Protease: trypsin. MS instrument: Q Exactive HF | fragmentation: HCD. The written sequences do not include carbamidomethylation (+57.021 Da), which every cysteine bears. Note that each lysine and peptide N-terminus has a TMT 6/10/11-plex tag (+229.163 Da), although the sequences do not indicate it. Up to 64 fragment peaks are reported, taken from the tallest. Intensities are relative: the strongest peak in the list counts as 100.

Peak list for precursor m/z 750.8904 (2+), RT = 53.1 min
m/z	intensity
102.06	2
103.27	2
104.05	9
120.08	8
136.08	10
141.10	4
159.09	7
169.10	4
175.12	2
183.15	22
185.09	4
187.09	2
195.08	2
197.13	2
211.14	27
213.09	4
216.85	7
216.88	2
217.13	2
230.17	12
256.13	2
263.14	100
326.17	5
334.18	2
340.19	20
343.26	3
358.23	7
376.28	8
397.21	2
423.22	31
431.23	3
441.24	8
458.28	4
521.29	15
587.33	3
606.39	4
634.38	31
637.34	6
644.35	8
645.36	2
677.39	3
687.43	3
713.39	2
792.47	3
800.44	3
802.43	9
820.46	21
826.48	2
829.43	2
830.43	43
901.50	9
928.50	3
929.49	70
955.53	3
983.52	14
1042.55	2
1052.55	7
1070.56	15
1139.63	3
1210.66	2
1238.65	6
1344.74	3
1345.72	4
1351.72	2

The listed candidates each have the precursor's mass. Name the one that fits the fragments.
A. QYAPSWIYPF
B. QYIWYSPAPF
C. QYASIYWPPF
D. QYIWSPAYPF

B
b and y ions matched to peaks: 4 for A, 10 for B, 4 for C and 6 for D.

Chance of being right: 99%
Fragment assignments:
| m/z | ion |
|---|---|
| 120.08 | imm F |
| 136.08 | imm Y |
| 141.10 | int PA-CO |
| 159.09 | imm W |
| 169.10 | int PA |
| 185.09 | int SP |
| 230.17 | tag ion |
| 256.13 | int SPA |
| 263.14 | y2 |
| 334.18 | y3 |
| 358.23 | b1 |
| 431.23 | y4 |
| 521.29 | b2 |
| 606.39 | a3 |
| 634.38 | b3 |
| 820.46 | b4 |
| 955.53 | a5 |
| 983.52 | b5 |
| 1042.55 | a6 |
| 1052.55 | b6-H2O |
| 1070.56 | b6 |
| 1238.65 | b8 |